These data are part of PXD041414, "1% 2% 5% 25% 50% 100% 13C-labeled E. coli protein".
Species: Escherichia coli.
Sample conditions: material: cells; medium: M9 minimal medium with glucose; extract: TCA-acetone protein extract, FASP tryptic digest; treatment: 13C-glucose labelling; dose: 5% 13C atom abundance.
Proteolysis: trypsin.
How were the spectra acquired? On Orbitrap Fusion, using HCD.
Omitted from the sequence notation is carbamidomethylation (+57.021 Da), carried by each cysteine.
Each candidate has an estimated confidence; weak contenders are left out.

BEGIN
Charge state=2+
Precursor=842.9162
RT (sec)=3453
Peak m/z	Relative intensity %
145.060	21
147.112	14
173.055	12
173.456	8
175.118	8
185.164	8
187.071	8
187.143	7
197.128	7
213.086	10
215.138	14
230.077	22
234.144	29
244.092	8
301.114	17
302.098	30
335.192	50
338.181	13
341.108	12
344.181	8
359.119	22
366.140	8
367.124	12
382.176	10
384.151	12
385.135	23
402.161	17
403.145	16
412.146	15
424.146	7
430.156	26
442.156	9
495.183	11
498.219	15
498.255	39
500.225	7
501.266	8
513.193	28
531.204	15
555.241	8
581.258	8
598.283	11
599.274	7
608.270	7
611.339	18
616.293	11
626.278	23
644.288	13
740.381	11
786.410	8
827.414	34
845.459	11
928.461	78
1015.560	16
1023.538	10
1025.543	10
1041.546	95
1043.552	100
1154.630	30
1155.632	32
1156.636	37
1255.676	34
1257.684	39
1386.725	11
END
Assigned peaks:
1041.546	y_9
928.461	y_8
335.192	y_3
498.255	y_4
1156.636	y_10 M+2
1255.676	y_11
827.414	y_7
1155.632	y_10 M+1
302.098	internal N(deam)GE
1154.630	y_10
234.144	y_2
513.193	b_6-H2O
430.156	b_5
626.278	b_7-H2O
359.119	internal GN(deam)GE
230.077	internal GN(deam)G
145.060	internal GN(deam)-CO
611.339	y_5
301.114	b_4
402.161	a_5
403.145	internal N(deam)GET
531.204	b_6
412.146	b_5-H2O
147.112	y_1
215.138	internal TI
644.288	b_7
173.055	internal GN(deam)
616.293	a_7
740.381	y_6
1023.538	y_9-H2O
187.071	internal GE
344.181	internal ETI
244.092	b_3
197.128	internal TI-H2O
187.143	internal TI-CO
ID: AGN(deam)GETILTSELYTSK
Match probability: 95%
Modified residues: deamidation on N3 | Molecular formula: C72H117N17O29 | Intensity explained: 67% | Cleavages seen: 13 of 15 | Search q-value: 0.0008 | Source protein: UPF0339 protein YegP (yegP, Q8X7I0) | Order taken from the database: A1-N3